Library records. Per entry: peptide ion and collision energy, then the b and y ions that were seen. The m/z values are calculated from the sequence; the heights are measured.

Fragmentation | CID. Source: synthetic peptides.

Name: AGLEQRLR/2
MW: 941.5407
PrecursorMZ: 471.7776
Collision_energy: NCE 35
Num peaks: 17
175.119 46 y(1)
242.150 14 b(3)
286.685 100 y(4)^2
288.203 26 y(2)
328.180 6 b(6)^2
351.206 10 y(5)^2
371.193 17 b(4)
384.722 9 b(7)^2
407.748 19 y(6)^2
436.259 20 y(7)^2
444.304 14 y(3)
499.251 3 b(5)
572.363 18 y(4)
655.352 33 b(6)
701.405 16 y(5)
768.436 54 b(7)
814.489 3 y(6)

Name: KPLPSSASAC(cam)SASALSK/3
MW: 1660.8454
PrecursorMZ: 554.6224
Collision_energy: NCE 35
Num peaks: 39
226.155 5 b(2)
234.145 14 y(2)
262.166 2 b(5)^2
332.187 11 y(7)^2
339.239 23 b(3)
341.200 7 b(7)^2
347.229 9 y(3)
384.716 14 b(8)^2
412.203 55 y(8)^2
418.266 18 y(4)
420.235 38 b(9)^2
436.292 4 b(4)
447.721 20 y(9)^2
491.237 38 y(10)^2
500.250 66 b(10)^2
505.298 48 y(5)
523.324 20 b(5)
526.756 18 y(11)^2
543.766 57 b(11)^2
570.272 18 y(12)^2
576.335 50 y(6)
579.285 29 b(12)^2
610.356 9 b(6)
613.788 11 y(13)^2
622.801 14 b(13)^2
658.319 16 b(14)^2
662.314 14 y(14)^2
663.367 100 y(7)
681.393 23 b(7)
714.861 32 b(15)^2
718.856 12 y(15)^2
758.377 21 b(16)^2
767.383 4 y(16)^2
768.425 21 b(8)
823.398 70 y(8)
839.462 21 b(9)
894.435 11 y(9)
981.467 5 y(10)
999.493 5 b(10)

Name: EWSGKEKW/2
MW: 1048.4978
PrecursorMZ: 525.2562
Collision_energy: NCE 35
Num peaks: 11
205.097 67 y(1)
316.129 11 b(2)
333.192 11 y(2)
367.695 22 y(6)^2
423.211 22 b(7)^2
460.183 11 b(4)
460.735 44 y(7)^2
462.235 22 y(3)
647.351 22 y(5)
734.383 100 y(6)
845.415 67 b(7)

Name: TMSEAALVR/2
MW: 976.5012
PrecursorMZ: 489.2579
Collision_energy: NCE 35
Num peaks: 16
175.119 3 y(1)
233.095 24 b(2)
274.187 6 y(2)
320.127 3 b(3)
373.214 3 y(7)^2
387.271 7 y(3)
438.734 2 y(8)^2
449.170 4 b(4)
458.309 11 y(4)
520.207 2 b(5)
529.346 11 y(5)
591.244 3 b(6)
658.388 8 y(6)
704.328 3 b(7)
745.420 100 y(7)
803.397 4 b(8)

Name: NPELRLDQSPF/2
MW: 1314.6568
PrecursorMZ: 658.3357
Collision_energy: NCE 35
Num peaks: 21
212.103 2 b(2)
263.139 58 y(2)
341.146 5 b(3)
350.171 29 y(3)
454.230 5 b(4)
478.230 4 y(4)
483.754 2 b(8)^2
527.270 13 b(9)^2
552.788 2 y(9)^2
575.796 12 b(10)^2
593.257 8 y(5)
601.314 37 y(10)^2
610.331 16 b(5)
706.341 9 y(6)
723.415 12 b(6)
838.442 19 b(7)
862.442 14 y(7)
966.500 59 b(8)
975.526 13 y(8)
1053.532 100 b(9)
1104.568 4 y(9)

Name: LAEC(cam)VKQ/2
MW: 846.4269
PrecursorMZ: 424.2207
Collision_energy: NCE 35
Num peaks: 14
147.076 23 y(1)
185.128 39 b(2)
275.171 22 y(2)
314.171 9 b(3)
332.160 14 y(5)^2
351.186 3 b(6)^2
367.679 6 y(6)^2
374.240 19 y(3)
474.202 5 b(4)
534.270 27 y(4)
573.270 31 b(5)
663.313 100 y(5)
701.365 37 b(6)
734.350 21 y(6)

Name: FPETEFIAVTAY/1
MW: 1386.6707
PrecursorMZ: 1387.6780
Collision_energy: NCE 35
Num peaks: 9
475.219 2 b(4)
604.261 16 b(5)
751.330 9 b(6)
864.414 26 b(7)
935.451 49 b(8)
1034.519 100 b(9)
1135.567 21 b(10)
1143.557 2 y(10)
1206.604 74 b(11)

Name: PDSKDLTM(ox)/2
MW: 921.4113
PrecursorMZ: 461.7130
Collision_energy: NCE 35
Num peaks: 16
166.053 65 y(1)
213.087 35 b(2)
267.101 24 y(2)
300.119 5 b(3)
355.673 3 y(6)^2
379.190 19 b(7)^2
380.185 24 y(3)
413.187 8 y(7)^2
428.214 22 b(4)
495.212 5 y(4)
543.241 14 b(5)
623.307 14 y(5)
656.325 24 b(6)
710.339 84 y(6)
757.373 100 b(7)
825.366 51 y(7)

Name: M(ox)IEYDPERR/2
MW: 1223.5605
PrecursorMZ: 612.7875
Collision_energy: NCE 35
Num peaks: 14
175.119 3 y(1)
261.127 7 b(2)
279.161 13 y(4)^2
331.220 23 y(2)
390.169 22 b(3)
418.206 10 y(6)^2
539.270 5 y(8)^2
553.233 6 b(4)
557.315 100 y(4)
668.260 43 b(5)
672.342 2 y(5)
835.406 4 y(6)
894.355 12 b(7)
1050.456 5 b(8)

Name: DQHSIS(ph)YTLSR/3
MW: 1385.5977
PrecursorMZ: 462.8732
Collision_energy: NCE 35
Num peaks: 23
175.119 5 y(1)
188.121 3 y(3)^2
234.596 3 b(4)^2
238.645 21 y(4)^2
244.093 11 b(2)
262.151 37 y(2)
320.177 35 y(5)^2
374.637 23 b(6)^2
375.235 95 y(3)
381.152 3 b(3)
403.676 3 y(6)^2
456.168 15 b(7)^2
468.184 2 b(4)
476.283 100 y(4)
506.692 21 b(8)^2
563.234 45 b(9)^2
572.263 10 y(9)^2
581.268 6 b(5)
606.750 2 b(10)^2
636.293 8 y(10)^2
639.346 40 y(5)
748.266 16 b(6)
911.329 5 b(7)

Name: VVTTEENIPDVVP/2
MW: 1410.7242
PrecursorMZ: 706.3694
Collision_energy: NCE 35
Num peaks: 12
215.139 5 y(2)
526.287 37 y(5)
530.282 3 b(5)
639.371 8 y(6)
659.325 3 b(6)
753.414 2 y(7)
773.368 3 b(7)
882.457 2 y(8)
886.452 58 b(8)
1098.531 6 b(10)
1197.600 48 b(11)
1296.668 100 b(12)